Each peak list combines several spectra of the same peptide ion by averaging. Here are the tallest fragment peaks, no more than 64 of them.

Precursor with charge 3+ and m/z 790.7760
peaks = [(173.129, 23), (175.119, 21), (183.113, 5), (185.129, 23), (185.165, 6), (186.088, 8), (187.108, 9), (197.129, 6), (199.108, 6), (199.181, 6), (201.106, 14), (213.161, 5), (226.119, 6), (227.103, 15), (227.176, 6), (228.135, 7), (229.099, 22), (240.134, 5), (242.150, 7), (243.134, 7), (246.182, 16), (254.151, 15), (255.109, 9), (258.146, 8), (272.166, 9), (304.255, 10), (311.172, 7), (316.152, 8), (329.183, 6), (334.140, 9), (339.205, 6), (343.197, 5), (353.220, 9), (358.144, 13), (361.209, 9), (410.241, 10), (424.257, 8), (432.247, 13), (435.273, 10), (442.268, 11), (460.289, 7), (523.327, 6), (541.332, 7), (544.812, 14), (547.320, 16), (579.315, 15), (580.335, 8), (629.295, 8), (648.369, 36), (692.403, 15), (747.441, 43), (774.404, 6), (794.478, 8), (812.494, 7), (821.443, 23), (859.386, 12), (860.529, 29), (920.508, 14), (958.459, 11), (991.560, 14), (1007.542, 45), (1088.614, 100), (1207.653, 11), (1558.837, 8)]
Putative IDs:
1. ALSVAVGLTPEMLPMIVTSTLAR - 99%
Calculated mass: 2369.3062 Da
Cleavages seen: 13 of 22
Protein's organism: Escherichia coli
Order not fixed by the main ion series: A1-L2, V4-A5, G7-T9, P10-L13, T20-A22
Peak assignments: 175.119 is y1+, 185.129 is b2+, 185.165 is internal-IV-CO, 187.108 is internal-SV, 199.108 is internal-TP, 201.106 is internal-PM-CO, 213.161 is internal-IV, 227.103 is internal-PE, 228.135 is internal-AVG, 229.099 is internal-PM, 240.134 is internal-SVA-H2O, 254.151 is b3-H2O+, 258.146 is internal-SVA, 272.166 is b3+, 353.220 is b4-H2O+, 358.144 is internal-PEM, 424.257 is b5-H2O+, 442.268 is b5+, 460.289 is y4+, 523.327 is b6-H2O+, 541.332 is b6+, 544.812 is y10++, 547.320 is y5+, 648.369 is y6+, 747.441 is y7+, 794.478 is b9-H2O+, 812.494 is b9+, 821.443 is y15-H2O++, 860.529 is y8+, 991.560 is y9+, 1088.614 is y10+, 1558.837 is y14+

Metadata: Sample origin: Escherichia coli. Tandem mass spectra were obtained by HCD.